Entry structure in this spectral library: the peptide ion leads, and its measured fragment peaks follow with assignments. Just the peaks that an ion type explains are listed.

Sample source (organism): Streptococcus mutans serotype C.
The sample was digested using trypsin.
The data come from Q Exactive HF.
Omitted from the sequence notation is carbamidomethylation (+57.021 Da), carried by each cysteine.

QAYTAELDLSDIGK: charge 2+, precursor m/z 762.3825
```text
[129.102 17] y1-H2O+
[136.076 100] imm. Y
[172.108 38] a2+
[182.092 40] b2-H2O+
[186.124 11] y2-H2O+
[200.103 37] b2+
[204.134 44] y2+
[317.217 16] y3+
[345.153 13] b3-H2O+
[346.139 18] b3-NH3+
[363.167 19] b3+
[519.280 37] y5+
[646.276 14] b6-H2O+
[747.389 16] y7+
[753.380 13] parent-H2O++
[860.465 17] y8+
[989.506 19] y9+
[1060.549 35] y10+
[1161.594 19] y11+
[1189.525 15] b11-H2O+
```
Match probability: 99%

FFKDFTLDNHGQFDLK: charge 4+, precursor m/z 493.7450
```text
[147.112 82] y1+
[260.196 100] y2+
[267.149 34] a2+
[375.221 9] y3+
[422.714 11] y7++
[537.258 12] y9++
[538.269 12] b4+
[644.318 9] y11++
[707.372 34] y6+
```
Match probability: 99%